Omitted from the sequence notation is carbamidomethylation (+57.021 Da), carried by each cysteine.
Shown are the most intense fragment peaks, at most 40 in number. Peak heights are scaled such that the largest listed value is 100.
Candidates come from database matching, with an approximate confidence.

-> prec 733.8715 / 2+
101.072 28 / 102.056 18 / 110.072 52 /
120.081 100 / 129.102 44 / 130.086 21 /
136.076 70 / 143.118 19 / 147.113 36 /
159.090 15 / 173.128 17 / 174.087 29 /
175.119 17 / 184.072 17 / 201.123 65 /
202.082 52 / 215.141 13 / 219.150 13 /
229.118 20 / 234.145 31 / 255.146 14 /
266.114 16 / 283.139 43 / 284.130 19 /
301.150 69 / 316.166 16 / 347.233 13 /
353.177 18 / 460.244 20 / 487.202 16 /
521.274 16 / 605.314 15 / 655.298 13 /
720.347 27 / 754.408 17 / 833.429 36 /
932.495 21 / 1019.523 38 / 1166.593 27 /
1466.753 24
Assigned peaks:
147.113: y_1 +K
234.145: y_2 +S
347.233: y_3 +I
605.314: y_5 +EE
720.347: y_6 +D
833.429: y_7 +L
932.495: y_8 +V
1019.523: y_9 +S
1166.593: y_10 +F
202.082: b_2 +NS
301.150: b_3 +V
129.102: y_1-H2O
130.086: y_1-NH3
184.072: b_2-H2O
283.139: b_3-H2O
174.087: a_2
173.128: int IS-CO
201.123: int IS
229.118: int LD
487.202: int LDEE
102.056: E immonium
120.081: F immonium
Candidate: NSVFSVLDEEISK
Estimated confidence: 99%
Mods: none
Elemental formula: C64H103N15O24
Error: -1.1 ppm
Explained intensity: 65%
Cleavages seen: 10 of 12
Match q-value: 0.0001
From protein: Microtubule-actin cross-linking factor 1 (Macf1, D3ZHV2)
Observed mass: 1465.728 Da
Residues the ladder does not order: N1-S2

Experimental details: Sample organism: Rattus norvegicus. Sample details: material: primary hippocampal neurons, immunoprecipitate; time: 10 days in vitro. Enzyme used for proteolysis: trypsin. Instrument used: Q Exactive HF-X. Peaks come from MaxQuant's processed lists, in which most multiply charged fragments are given as 1+.